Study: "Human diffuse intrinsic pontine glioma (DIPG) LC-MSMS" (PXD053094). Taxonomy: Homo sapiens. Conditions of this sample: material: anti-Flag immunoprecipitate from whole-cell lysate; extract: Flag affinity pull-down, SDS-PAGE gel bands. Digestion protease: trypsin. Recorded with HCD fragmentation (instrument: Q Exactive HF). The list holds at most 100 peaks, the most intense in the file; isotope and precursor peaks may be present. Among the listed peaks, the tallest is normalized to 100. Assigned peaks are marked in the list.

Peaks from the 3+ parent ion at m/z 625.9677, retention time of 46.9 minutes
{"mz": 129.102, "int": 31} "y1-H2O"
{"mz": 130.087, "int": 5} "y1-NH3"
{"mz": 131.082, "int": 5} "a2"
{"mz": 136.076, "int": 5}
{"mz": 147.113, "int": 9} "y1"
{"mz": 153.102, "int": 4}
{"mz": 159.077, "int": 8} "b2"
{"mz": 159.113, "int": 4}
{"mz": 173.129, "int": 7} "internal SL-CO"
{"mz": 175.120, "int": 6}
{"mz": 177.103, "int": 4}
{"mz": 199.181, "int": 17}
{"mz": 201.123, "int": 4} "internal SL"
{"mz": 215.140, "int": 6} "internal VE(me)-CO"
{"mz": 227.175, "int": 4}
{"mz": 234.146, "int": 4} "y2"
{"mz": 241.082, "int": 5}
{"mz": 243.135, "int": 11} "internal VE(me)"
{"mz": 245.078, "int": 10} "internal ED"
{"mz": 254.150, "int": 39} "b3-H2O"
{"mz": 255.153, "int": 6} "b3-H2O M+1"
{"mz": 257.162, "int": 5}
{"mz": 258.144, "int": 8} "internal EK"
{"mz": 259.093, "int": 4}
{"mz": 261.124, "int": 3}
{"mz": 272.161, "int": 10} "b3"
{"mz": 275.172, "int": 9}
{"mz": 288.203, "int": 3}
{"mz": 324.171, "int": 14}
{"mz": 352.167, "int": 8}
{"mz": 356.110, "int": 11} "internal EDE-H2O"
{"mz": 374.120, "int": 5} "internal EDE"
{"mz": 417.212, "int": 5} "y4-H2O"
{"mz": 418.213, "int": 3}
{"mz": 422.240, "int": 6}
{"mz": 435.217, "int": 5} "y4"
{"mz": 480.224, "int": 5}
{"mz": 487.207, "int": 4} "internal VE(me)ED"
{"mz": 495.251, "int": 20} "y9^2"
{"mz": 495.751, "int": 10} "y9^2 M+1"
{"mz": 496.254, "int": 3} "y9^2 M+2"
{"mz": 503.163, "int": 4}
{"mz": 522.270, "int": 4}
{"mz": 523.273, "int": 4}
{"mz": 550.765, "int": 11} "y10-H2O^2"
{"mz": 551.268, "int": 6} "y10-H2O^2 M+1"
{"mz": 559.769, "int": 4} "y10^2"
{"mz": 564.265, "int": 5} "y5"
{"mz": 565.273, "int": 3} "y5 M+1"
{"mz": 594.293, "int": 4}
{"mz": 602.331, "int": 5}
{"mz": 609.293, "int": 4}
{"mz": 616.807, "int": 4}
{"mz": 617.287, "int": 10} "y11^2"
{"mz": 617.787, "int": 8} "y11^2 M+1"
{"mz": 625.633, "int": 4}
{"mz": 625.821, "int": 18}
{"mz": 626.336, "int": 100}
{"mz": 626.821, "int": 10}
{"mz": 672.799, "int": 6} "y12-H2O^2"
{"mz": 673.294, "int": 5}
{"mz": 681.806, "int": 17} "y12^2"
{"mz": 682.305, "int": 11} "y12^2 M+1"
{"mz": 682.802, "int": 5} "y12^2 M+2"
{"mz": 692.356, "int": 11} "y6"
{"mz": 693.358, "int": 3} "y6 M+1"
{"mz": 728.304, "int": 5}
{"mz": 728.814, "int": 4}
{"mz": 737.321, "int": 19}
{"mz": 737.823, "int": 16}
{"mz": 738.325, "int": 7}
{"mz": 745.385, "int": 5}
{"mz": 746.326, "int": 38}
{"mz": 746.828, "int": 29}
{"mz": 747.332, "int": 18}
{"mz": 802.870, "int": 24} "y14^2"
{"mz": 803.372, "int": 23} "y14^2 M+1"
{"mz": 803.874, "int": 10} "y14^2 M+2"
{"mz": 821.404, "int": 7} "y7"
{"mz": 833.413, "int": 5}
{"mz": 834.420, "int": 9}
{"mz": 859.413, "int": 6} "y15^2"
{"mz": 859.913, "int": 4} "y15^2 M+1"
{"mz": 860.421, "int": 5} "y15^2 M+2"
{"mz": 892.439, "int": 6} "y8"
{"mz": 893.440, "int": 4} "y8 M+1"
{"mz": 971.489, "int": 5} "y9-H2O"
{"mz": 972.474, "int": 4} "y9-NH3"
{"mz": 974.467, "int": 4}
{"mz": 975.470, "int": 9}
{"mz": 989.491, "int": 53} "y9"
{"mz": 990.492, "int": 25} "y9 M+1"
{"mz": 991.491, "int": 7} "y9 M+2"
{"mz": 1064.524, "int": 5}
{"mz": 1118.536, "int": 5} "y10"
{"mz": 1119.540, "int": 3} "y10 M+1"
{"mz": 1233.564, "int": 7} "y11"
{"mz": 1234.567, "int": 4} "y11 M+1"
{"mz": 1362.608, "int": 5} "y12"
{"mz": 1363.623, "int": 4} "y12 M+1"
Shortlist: {"ASLVE(me)EDEPAEKENSSK": "60%"}
Neutral mass: 1874.881 Da